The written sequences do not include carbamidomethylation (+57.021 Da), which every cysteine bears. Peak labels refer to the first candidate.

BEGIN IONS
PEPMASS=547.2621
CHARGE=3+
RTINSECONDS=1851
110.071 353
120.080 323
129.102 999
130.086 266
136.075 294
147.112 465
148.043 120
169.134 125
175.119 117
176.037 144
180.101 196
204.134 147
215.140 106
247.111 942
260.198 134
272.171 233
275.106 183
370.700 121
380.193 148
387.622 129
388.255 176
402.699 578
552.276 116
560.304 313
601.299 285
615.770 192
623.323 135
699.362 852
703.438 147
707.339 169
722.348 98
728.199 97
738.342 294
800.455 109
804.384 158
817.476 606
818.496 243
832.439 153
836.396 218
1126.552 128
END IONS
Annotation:
- imm H, 110.07
- y_1-H2O, 129.10
- y_1-NH3, 130.09
- y_1, 147.11
- a_2, 215.14
- y_2, 260.20
- y_8-CH4SO(2+), 370.70
- b_3, 380.19
- y_4, 388.26
- y_8(2+), 402.70
- y_6, 560.30
- y_7, 707.34
- b_6, 722.35
- y_8, 804.38
- b_7, 836.40
Best match: ELHLNDNPM[Oxidation]GDAGLK (99%)
Modified residues: oxidation on M9
Elemental formula: C68H110N20O25S
Monoisotopic mass: 1638.7672 Da
Bond coverage: 8 of 14
Precursor neutral mass: 1638.764 Da
Order taken from the database: E1-H3, L4-D6, G10-D11, A12-G13

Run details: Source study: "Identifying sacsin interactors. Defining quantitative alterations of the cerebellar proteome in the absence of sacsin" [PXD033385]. The study covers Homo sapiens and Mus musculus. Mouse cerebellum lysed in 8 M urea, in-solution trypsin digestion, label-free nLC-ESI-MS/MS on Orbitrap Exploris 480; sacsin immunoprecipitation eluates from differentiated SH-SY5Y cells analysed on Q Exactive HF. The protease used was trypsin. Fragmentation method: HCD.